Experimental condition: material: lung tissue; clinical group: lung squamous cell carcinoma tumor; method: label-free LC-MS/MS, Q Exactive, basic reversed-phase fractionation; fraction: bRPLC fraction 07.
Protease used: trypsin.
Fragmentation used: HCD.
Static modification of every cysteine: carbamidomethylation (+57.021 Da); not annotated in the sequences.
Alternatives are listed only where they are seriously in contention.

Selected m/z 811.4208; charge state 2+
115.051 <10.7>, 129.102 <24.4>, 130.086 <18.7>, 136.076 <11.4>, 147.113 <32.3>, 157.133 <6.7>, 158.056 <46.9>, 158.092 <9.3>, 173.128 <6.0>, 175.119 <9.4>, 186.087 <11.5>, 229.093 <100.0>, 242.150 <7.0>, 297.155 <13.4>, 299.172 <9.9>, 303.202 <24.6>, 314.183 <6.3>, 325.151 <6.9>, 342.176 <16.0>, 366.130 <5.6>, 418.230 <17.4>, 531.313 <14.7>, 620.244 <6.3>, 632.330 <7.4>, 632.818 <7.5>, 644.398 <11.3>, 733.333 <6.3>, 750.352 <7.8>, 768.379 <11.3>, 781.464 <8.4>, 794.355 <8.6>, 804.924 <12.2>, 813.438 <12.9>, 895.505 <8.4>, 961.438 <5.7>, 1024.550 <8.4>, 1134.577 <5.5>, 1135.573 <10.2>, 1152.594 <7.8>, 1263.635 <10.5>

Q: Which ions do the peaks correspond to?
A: {"147.113": "y1 +K", "303.202": "y3 +GV", "418.230": "y4 +D", "531.313": "y5 +I", "644.398": "y6 +I", "895.505": "y8 +NH", "1024.550": "y9 +E", "1152.594": "y10 +Q", "158.056": "b1 +(+43.01)-N", "229.093": "b2 +A", "342.176": "b3 +L", "129.102": "y1-H2O", "130.086": "y1-NH3", "1135.573": "y10-NH3", "1263.635": "y11-NH3", "325.151": "b3-NH3", "314.183": "a3", "242.150": "int. LQ"}

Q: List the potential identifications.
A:
  (+43.01)-NALQQENHIIDGVK	99%

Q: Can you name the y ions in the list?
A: y1, y3, y4, y5, y6, y8, y9 and y10.

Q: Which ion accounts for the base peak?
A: The ion at m/z 229.093 is b2, corresponding to the first 2 residues (NA), charge 1+.